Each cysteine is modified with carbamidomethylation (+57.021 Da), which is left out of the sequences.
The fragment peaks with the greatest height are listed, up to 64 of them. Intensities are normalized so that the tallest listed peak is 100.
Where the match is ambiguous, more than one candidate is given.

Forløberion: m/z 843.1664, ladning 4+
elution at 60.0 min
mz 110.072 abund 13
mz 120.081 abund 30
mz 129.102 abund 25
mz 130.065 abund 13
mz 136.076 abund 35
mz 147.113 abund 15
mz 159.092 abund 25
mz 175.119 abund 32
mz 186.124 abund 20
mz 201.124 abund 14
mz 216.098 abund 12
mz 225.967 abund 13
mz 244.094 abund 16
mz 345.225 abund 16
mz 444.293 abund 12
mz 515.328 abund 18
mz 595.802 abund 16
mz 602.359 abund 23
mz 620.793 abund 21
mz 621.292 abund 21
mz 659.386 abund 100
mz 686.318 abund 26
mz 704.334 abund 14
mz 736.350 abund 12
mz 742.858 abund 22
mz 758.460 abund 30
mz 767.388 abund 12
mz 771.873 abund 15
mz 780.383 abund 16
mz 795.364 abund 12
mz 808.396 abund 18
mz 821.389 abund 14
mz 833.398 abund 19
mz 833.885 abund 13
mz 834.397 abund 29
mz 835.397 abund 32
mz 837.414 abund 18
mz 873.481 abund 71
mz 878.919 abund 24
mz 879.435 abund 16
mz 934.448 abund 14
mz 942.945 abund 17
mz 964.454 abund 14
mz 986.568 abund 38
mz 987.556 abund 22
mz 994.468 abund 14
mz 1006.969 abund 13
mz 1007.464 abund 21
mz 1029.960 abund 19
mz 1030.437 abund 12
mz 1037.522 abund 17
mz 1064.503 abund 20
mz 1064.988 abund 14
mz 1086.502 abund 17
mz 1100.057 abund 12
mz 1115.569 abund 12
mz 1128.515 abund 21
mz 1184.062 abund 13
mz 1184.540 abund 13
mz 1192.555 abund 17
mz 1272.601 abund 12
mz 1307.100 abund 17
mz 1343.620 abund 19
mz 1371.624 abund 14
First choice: INEAYHHLFDMLGQSQQDQQLDVGSAVAVR (firm)
Formula: C145H225N43O48S; Monoisotopic mass: 3368.6208 Da; Explained intensity: 56%; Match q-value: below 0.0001; Precursor neutral mass: 3368.636 Da; Residues whose order the peaks leave open: I1-D10, G13-Q14, D18-Q19, A28-V29
Annotation:
mz 110.072 abund 13 <H immonium>
mz 120.081 abund 30 <F immonium>
mz 129.102 abund 25 <?>
mz 130.065 abund 13 <?>
mz 136.076 abund 35 <Y immonium>
mz 147.113 abund 15 <?>
mz 159.092 abund 25 <?>
mz 175.119 abund 32 <y1+>
mz 186.124 abund 20 <?>
mz 201.124 abund 14 <?>
mz 216.098 abund 12 <internal QS>
mz 225.967 abund 13 <?>
mz 244.094 abund 16 <internal NE>
mz 345.225 abund 16 <y3+>
mz 444.293 abund 12 <y4+>
mz 515.328 abund 18 <y5+>
mz 595.802 abund 16 <?>
mz 602.359 abund 23 <y6+>
mz 620.793 abund 21 <b10++>
mz 621.292 abund 21 <b10++ iso1>
mz 659.386 abund 100 <y7+>
mz 686.318 abund 26 <b11++>
mz 704.334 abund 14 <?>
mz 736.350 abund 12 <?>
mz 742.858 abund 22 <b12++>
mz 758.460 abund 30 <y8+>
mz 767.388 abund 12 <?>
mz 771.873 abund 15 <?>
mz 780.383 abund 16 <?>
mz 795.364 abund 12 <b20+++>
mz 808.396 abund 18 <?>
mz 821.389 abund 14 <?>
mz 833.398 abund 19 <?>
mz 833.885 abund 13 <?>
mz 834.397 abund 29 <?>
mz 835.397 abund 32 <b14++>
mz 837.414 abund 18 <?>
mz 873.481 abund 71 <y9+>
mz 878.919 abund 24 <b15++>
mz 879.435 abund 16 <?>
mz 934.448 abund 14 <?>
mz 942.945 abund 17 <b16++>
mz 964.454 abund 14 <?>
mz 986.568 abund 38 <y10+>
mz 987.556 abund 22 <?>
mz 994.468 abund 14 <?>
mz 1006.969 abund 13 <b17++>
mz 1007.464 abund 21 <b17++ iso1>
mz 1029.960 abund 19 <?>
mz 1030.437 abund 12 <?>
mz 1037.522 abund 17 <?>
mz 1064.503 abund 20 <?>
mz 1064.988 abund 14 <?>
mz 1086.502 abund 17 <?>
mz 1100.057 abund 12 <?>
mz 1115.569 abund 12 <?>
mz 1128.515 abund 21 <b19++>
mz 1184.062 abund 13 <?>
mz 1184.540 abund 13 <?>
mz 1192.555 abund 17 <b20++>
mz 1272.601 abund 12 <?>
mz 1307.100 abund 17 <?>
mz 1343.620 abund 19 <a11+>
mz 1371.624 abund 14 <b11+>

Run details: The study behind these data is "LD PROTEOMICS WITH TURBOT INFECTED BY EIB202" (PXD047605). In terms of species, the sample is from Scophthalmus maximus. The sample: material: liver lipid droplets; time: 48 hours post-injection; treatment: PBS injection (control). Digestion of the proteins employed trypsin. Setup: Q Exactive HF, HCD.